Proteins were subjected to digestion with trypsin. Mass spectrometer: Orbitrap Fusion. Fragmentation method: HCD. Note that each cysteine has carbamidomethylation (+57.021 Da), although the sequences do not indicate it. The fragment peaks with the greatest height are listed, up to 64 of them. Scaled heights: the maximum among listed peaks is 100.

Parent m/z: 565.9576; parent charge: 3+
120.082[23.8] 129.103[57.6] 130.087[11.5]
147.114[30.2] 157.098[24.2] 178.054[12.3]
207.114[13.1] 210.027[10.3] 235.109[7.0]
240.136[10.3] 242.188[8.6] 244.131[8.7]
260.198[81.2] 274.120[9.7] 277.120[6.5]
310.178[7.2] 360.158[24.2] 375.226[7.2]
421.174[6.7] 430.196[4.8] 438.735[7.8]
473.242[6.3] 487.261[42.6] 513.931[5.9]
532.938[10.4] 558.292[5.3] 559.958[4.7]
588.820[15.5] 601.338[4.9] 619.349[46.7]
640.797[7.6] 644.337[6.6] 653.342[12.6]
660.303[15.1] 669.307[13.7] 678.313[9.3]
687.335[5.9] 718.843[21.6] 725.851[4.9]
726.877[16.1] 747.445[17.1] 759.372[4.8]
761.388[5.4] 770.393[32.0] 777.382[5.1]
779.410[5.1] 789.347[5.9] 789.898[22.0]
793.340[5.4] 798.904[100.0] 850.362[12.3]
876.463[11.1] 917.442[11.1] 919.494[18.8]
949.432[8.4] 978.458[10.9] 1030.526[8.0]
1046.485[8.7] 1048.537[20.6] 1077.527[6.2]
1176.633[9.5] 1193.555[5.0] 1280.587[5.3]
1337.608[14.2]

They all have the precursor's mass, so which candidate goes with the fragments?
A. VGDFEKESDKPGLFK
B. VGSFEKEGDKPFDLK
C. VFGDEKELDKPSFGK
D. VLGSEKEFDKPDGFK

The answer is B, VGSFEKEGDKPFDLK.

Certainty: confident, 99%
Peaks accounted for: {"120.082": "immonium F", "129.103": "a2", "130.087": "y1-NH3", "147.114": "y1", "157.098": "b2", "207.114": "internal-SF-CO", "235.109": "internal-SF", "242.188": "y2-H2O", "244.131": "b3", "260.198": "y2", "277.120": "internal-FE", "310.178": "y5^2", "360.158": "internal-PFD", "375.226": "y3", "421.174": "internal-GSFE", "430.196": "internal-KEGD", "473.242": "internal-PFDL", "513.931": "y13^3", "532.938": "y14^3", "559.958": "p-H2O^3", "588.820": "y10^2", "601.338": "y5-H2O", "619.349": "y5", "644.337": "y11-H2O^2", "653.342": "y11^2", "718.843": "b13^2", "726.877": "y12^2", "747.445": "y6", "759.372": "b7-H2O", "761.388": "y13-H2O^2", "770.393": "y13^2", "777.382": "b7", "789.898": "y14-H2O^2", "798.904": "y14^2", "919.494": "y8", "949.432": "b9", "1030.526": "y9-H2O", "1048.537": "y9", "1077.527": "b10", "1176.633": "y10"}